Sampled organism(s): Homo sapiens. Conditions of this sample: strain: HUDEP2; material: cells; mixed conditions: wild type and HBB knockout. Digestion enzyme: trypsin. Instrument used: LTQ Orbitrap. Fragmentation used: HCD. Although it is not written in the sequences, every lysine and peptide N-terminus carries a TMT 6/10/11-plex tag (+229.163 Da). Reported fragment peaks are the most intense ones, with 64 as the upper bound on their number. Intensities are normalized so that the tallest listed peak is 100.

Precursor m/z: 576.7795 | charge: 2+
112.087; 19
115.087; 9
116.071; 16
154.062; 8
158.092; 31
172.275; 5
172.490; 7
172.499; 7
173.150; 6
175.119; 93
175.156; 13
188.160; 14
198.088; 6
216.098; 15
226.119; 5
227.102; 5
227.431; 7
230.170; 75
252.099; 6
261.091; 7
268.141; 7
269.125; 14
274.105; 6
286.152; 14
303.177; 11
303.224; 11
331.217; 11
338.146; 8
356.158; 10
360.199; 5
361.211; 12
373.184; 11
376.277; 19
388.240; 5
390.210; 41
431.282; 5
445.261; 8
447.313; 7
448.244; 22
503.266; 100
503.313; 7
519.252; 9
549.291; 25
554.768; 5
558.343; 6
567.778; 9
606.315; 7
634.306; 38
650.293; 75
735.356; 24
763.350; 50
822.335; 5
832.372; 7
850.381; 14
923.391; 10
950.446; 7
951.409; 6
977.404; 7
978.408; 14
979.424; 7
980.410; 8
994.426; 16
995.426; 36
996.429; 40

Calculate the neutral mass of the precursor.
It is 1151.544 Da, since (m/z − 1.00728) × 2 gives that value.

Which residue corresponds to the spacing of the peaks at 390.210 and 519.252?
Peak-to-peak difference 129.042; matches glutamate (E), residue mass 129.043.

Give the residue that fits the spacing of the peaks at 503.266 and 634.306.
The step is 131.040; methionine (M) has residue mass 131.040 and matches it.

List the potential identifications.
TGDMESQR
Reliability: very strong, 99%

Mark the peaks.
175.119: y1
303.177: y2
390.210: y3
519.252: y4
650.293: y5
822.335: y7
331.217: b1
388.240: b2
503.266: b3
634.306: b4
763.350: b5
850.381: b6
158.092: y1-NH3
286.152: y2-NH3
373.184: y3-NH3
832.372: b6-H2O
303.224: a1
606.315: a4
735.356: a5
567.778: parent-H2O^2
198.088: SQ-H2O internal
216.098: SQ internal
261.091: ME internal
112.087: imm. R-NH3
230.170: intact tag

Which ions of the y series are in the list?
y1, y2, y3, y4, y5 and y7.